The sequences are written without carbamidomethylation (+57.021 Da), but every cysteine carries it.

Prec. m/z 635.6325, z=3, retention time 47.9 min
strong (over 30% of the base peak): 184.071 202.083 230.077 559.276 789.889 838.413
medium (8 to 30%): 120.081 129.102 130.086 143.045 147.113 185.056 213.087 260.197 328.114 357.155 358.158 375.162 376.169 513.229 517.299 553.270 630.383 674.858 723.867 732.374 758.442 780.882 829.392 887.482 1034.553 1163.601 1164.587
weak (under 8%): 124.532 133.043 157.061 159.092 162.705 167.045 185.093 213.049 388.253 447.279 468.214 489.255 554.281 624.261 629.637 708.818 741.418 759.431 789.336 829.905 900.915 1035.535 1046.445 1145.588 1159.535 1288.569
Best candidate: NDPDDGKEFEQIEQLK
ID confidence: 0.99
Modified residues: none
Calculated monoisotopic mass: 1903.8800 Da
Error: -2.2 ppm
Share of listed intensity explained: 71%
Backbone bonds with an ion: 13 of 15
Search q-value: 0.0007
Protein's organism: Rattus norvegicus
Precursor neutral mass: 1903.876 Da
Order taken from the database: N1-D2, G6-K7
Annotated peaks:
immonium F: 120.081
y1-18: 129.102
y1-17: 130.086
y1: 147.113
internal DP-28: 185.093
a2: 202.083
b2-17: 213.049
internal DP: 213.087
b2: 230.077
y2: 260.197
internal DPD: 328.114
y3: 388.253
internal PDDGK: 513.229
y4: 517.299
y14^3: 559.276
parent-18^3: 629.637
y5: 630.383
y11^2: 674.858
y12-17^2: 723.867
y12^2: 732.374
y6-17: 741.418
y6: 758.442
y13-18^2: 780.882
y13^2: 789.889
y14-17^2: 829.905
y14^2: 838.413
y7: 887.482
y8: 1034.553
y9-18: 1145.588
y9: 1163.601

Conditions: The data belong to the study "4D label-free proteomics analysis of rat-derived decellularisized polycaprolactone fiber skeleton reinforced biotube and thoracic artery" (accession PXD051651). The specimen is from Rattus norvegicus. Recorded for this sample: material: decellularized polycaprolactone fiber reinforced biotube. Protease used: trypsin. Note that the data were acquired on Orbitrap Fusion with HCD fragmentation.